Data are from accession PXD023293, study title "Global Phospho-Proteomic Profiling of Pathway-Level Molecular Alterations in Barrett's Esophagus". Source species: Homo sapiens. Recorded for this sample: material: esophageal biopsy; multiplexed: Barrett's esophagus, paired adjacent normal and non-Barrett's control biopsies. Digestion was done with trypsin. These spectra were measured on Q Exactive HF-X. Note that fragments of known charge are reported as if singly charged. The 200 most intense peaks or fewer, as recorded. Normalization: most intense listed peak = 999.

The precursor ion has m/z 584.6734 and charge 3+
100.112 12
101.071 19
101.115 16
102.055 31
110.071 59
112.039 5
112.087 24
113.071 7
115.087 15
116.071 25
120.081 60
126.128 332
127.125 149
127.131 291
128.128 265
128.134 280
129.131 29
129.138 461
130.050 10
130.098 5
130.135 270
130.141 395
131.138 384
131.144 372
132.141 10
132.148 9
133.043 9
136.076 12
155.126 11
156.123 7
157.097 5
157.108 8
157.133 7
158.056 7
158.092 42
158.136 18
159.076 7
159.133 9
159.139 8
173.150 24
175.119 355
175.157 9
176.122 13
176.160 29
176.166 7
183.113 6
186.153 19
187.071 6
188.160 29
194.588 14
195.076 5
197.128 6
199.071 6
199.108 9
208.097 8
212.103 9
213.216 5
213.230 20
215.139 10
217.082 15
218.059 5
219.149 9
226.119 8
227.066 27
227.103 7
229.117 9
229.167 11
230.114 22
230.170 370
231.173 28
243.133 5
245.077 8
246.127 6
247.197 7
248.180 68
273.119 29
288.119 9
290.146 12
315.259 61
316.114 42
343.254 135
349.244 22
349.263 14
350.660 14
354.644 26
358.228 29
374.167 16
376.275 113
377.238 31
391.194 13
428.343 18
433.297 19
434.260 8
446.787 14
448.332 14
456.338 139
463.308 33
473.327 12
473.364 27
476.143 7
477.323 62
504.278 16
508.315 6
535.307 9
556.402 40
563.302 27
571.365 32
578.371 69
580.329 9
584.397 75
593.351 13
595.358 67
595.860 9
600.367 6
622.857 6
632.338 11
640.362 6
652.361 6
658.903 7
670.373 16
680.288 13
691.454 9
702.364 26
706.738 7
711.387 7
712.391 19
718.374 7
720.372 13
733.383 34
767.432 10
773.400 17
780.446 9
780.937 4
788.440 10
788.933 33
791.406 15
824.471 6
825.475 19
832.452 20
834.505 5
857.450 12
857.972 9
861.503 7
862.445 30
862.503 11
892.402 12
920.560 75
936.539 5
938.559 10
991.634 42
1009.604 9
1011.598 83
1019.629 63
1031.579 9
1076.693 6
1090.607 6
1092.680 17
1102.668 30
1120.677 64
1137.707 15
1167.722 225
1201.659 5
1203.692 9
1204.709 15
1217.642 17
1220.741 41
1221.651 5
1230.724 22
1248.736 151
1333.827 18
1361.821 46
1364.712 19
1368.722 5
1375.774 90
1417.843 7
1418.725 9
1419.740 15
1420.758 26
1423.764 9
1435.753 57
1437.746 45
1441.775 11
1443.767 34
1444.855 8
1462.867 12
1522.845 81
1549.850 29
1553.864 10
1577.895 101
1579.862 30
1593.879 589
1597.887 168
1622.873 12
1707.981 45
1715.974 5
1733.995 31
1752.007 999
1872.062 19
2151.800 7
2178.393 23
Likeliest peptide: [TMT6plex]-FGEK[TMT6plex]VTQLTDR
Confidence in the match: high, 99%
Theoretical neutral mass: 1750.9983 Da; Bonds covered: 10 of 10; Source protein: Desmoplakin (DSP, P15924); Residues: 856-866; Order not fixed by the main ion series: none
Ions assigned:
| m/z | ion |
|---|---|
| 101.071 | Imm-Q |
| 102.055 | Imm-E |
| 112.087 | Imm-R-NH3 |
| 120.081 | Imm-F |
| 126.128 | reporter |
| 127.125 | reporter |
| 127.131 | reporter |
| 128.128 | reporter |
| 128.134 | reporter |
| 129.131 | reporter |
| 129.138 | reporter |
| 130.135 | reporter |
| 130.141 | reporter |
| 131.138 | reporter |
| 131.144 | reporter |
| 132.141 | reporter isotope |
| 132.148 | reporter isotope |
| 157.108 | y1-H2O |
| 158.092 | y1-NH3 |
| 175.119 | y1 |
| 176.122 | y1 isotope |
| 230.170 | whole tag |
| 231.173 | whole tag isotope |
| 273.119 | y2-NH3 |
| 290.146 | y2 |
| 349.244 | a1 |
| 374.167 | y3-NH3 |
| 377.238 | b1 |
| 391.194 | y3 |
| 434.260 | b2 |
| 504.278 | y4 |
| 535.307 | a3 |
| 563.302 | b3 |
| 595.358 | y8++ |
| 595.860 | y8++ isotope |
| 632.338 | y5 |
| 733.383 | y6 |
| 780.446 | b10-H2O++ |
| 780.937 | b10-NH3++ |
| 832.452 | y7 |
| 920.560 | b4 |
| 991.634 | a5 |
| 1019.629 | b5 |
| 1092.680 | a6 |
| 1102.668 | b6-H2O |
| 1120.677 | b6 |
| 1220.741 | a7 |
| 1230.724 | b7-H2O |
| 1248.736 | b7 |
| 1333.827 | a8 |
| 1361.821 | b8 |
| 1375.774 | y10 |
| 1444.855 | b9-H2O |
| 1462.867 | b9 |
| 1577.895 | b10 |
| 1752.007 | p |